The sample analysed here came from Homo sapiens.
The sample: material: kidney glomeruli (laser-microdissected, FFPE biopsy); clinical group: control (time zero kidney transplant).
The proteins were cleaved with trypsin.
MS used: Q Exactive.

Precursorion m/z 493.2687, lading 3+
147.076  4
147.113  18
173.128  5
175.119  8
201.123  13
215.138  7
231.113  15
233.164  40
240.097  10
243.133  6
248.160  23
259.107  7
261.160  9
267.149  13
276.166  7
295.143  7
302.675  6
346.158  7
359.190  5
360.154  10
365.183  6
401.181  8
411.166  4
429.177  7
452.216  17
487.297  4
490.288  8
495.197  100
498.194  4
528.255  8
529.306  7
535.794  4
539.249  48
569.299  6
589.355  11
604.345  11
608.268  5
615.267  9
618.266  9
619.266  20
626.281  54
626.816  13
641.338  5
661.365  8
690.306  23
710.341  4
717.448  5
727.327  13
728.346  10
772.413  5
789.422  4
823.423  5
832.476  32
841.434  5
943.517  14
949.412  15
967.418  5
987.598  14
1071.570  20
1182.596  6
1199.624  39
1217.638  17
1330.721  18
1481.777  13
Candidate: FLEQQN(deam)KVLETK, probability 0.99
Mods: deamidation on N6 | Formula: C66H108N16O22 | Monoisotopic mass: 1476.7824 Da | Error: +1.3 ppm | Intensity explained: 30% | Cleavages seen: 8 of 11 | Neutral mass: 1476.784 Da | Order taken from the database: E3-Q5, L9-E10
Fragment ions:
147.076  4 "unassigned"
147.113  18 "y1"
173.128  5 "unassigned"
175.119  8 "unassigned"
201.123  13 "unassigned"
215.138  7 "unassigned"
231.113  15 "unassigned"
233.164  40 "a2"
240.097  10 "unassigned"
243.133  6 "unassigned"
248.160  23 "y2"
259.107  7 "unassigned"
261.160  9 "b2"
267.149  13 "unassigned"
276.166  7 "unassigned"
295.143  7 "unassigned"
302.675  6 "unassigned"
346.158  7 "unassigned"
359.190  5 "y3-H2O"
360.154  10 "unassigned"
365.183  6 "unassigned"
401.181  8 "unassigned"
411.166  4 "unassigned"
429.177  7 "unassigned"
452.216  17 "unassigned"
487.297  4 "unassigned"
490.288  8 "y4"
495.197  100 "unassigned"
498.194  4 "unassigned"
528.255  8 "unassigned"
529.306  7 "unassigned"
535.794  4 "y9-H2O++"
539.249  48 "unassigned"
569.299  6 "unassigned"
589.355  11 "y5"
604.345  11 "unassigned"
608.268  5 "unassigned"
615.267  9 "unassigned"
618.266  9 "unassigned"
619.266  20 "unassigned"
626.281  54 "unassigned"
626.816  13 "unassigned"
641.338  5 "unassigned"
661.365  8 "unassigned"
690.306  23 "unassigned"
710.341  4 "unassigned"
717.448  5 "y6"
727.327  13 "unassigned"
728.346  10 "unassigned"
772.413  5 "unassigned"
789.422  4 "unassigned"
823.423  5 "unassigned"
832.476  32 "y7"
841.434  5 "unassigned"
943.517  14 "y8-NH3"
949.412  15 "unassigned"
967.418  5 "unassigned"
987.598  14 "unassigned"
1071.570  20 "y9-NH3"
1182.596  6 "unassigned"
1199.624  39 "y10-H2O"
1217.638  17 "y10"
1330.721  18 "y11"
1481.777  13 "unassigned"